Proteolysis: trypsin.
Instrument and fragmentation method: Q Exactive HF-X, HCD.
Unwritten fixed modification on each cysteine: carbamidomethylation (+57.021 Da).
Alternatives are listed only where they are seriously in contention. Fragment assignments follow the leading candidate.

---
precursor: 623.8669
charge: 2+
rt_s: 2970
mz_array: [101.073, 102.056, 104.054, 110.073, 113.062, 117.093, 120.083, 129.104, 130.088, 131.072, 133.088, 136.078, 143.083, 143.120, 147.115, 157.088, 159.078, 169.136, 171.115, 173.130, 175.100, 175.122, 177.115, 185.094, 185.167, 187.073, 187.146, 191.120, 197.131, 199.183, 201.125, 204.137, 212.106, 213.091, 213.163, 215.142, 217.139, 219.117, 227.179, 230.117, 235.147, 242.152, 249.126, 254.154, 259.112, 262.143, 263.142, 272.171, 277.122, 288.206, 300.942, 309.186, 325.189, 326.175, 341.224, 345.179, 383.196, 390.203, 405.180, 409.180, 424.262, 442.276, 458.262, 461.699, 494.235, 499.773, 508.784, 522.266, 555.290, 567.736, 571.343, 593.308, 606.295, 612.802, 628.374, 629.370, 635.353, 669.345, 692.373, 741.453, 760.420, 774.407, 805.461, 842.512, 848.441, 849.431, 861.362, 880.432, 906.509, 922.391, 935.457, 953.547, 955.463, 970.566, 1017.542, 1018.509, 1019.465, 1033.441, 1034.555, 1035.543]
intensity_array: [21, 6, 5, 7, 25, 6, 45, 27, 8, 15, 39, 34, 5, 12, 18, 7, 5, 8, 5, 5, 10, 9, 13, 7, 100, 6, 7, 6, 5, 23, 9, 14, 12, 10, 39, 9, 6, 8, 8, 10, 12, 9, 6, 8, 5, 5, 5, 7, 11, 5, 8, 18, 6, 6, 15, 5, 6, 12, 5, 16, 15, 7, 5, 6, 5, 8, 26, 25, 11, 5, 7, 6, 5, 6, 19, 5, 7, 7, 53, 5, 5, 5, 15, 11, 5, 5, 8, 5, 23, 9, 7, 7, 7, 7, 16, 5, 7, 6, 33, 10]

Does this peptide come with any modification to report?
Yes. Reportable: oxidation on M9.

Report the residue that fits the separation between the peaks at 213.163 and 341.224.
gap=128.061; residue=glutamine (Q); residue mass=128.059

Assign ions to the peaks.
y1 +K at 147.115, y2 +D at 262.143, y3 +M(+15.99) at 409.180, y4 +L at 522.266, y5 +I at 635.353, y6 +G at 692.373, y7 +I at 805.461, y8 +T at 906.509, b2 +VI at 213.163, b3 +Q at 341.224, b4 +T at 442.276, y1-H2O at 129.104, y1-NH3 at 130.088, y3-CH4SO at 345.179, y6-CH4SO at 628.374, y8-CH4SO at 842.512, y9-CH4SO at 970.566, y9-NH3 at 1017.542, y9-H2O++ at 508.784, b4-H2O at 424.262, a2 at 185.167, imm(Q) at 101.073, imm(M) at 104.054

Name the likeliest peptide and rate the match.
{"VIQTIGILM(+15.99)DK": 0.99}

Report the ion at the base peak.
The peak at m/z 185.167 is a2: the first 2 residues (VI), charge 1+, minus CO.